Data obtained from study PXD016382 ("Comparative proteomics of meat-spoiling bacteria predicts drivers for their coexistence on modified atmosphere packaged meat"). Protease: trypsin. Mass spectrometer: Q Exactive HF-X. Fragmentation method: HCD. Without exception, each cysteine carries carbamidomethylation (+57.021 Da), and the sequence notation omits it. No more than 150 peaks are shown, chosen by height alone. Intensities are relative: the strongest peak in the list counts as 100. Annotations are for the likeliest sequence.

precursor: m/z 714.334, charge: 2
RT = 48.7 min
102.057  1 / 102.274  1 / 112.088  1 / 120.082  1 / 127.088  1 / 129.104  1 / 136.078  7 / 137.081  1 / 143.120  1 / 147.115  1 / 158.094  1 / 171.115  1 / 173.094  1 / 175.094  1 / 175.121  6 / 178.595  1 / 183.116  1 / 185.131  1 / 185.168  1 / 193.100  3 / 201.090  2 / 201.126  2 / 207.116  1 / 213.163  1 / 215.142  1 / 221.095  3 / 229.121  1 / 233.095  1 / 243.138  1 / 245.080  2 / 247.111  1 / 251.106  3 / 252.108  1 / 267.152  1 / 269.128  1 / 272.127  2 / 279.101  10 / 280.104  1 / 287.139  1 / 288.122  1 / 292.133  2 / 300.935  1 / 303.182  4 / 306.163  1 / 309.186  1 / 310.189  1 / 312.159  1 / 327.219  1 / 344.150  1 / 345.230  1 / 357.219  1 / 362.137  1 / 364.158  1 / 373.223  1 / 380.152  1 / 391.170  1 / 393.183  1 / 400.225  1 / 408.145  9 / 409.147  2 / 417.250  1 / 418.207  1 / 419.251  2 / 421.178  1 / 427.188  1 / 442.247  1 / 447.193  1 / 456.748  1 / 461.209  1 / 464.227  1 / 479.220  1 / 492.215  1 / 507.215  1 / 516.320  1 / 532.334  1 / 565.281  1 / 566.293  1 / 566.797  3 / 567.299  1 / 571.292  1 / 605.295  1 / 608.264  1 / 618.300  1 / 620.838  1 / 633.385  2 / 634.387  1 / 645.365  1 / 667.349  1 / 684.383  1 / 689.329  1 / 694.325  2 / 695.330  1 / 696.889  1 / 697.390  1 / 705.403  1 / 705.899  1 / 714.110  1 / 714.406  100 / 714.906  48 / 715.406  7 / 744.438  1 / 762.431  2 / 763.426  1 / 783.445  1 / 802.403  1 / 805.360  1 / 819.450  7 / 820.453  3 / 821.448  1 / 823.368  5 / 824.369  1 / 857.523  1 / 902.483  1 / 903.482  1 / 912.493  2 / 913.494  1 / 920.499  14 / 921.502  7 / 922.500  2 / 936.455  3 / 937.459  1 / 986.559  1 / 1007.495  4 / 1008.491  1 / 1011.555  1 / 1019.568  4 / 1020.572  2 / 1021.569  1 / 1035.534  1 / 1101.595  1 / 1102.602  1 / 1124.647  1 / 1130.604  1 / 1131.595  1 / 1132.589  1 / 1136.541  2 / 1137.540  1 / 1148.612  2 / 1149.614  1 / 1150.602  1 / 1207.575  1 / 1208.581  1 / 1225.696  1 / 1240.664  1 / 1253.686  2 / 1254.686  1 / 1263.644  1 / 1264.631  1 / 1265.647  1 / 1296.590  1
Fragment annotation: {"136.078": "imm Y", "175.121": "y1", "823.368": "y6", "303.182": "y2", "1007.495": "y8", "936.455": "y7", "221.095": "b2", "193.100": "a2", "292.133": "b3", "272.127": "int. AEA", "694.325": "y5", "1136.541": "y9", "1008.491": "y8 iso1", "937.459": "y7 iso1", "120.082": "imm F", "824.369": "y6 iso1", "565.281": "y4", "492.215": "b5", "1207.575": "y10", "102.057": "imm E", "418.207": "y3", "421.178": "b4", "695.330": "y5 iso1", "1137.540": "y9 iso1", "805.360": "y6-H2O", "137.081": "imm Y iso1", "1208.581": "y10 iso1", "393.183": "a4", "605.295": "b6", "158.094": "y1-NH3", "112.088": "imm R-NH3", "364.158": "int. YAE", "391.170": "int. FDQ"}
Ranked matches:
1. GYAEAIEEFDQR (confidence 99%)
Elemental formula: C62H90N16O23
Calculated mass: 1426.6365 Da
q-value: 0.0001
Protein match: Phosphopentomutase (deoB, A0AAW9K3T7)
Protein positions: 295-306
Species: Carnobacterium maltaromaticum
Neutral mass: 1426.653 Da
Order not shown by the fragments: G1-Y2
Likely interfering peptide: YDEVTGETILMR (2+), giving b2 279.101, y2 306.163, b3 408.145, y3 419.251, b4 507.215, y4 532.334, b5 608.264, y5 633.385, y6 762.431, y7 819.450, y8 920.499, y9 1019.568, y10 1148.612, y11 1263.644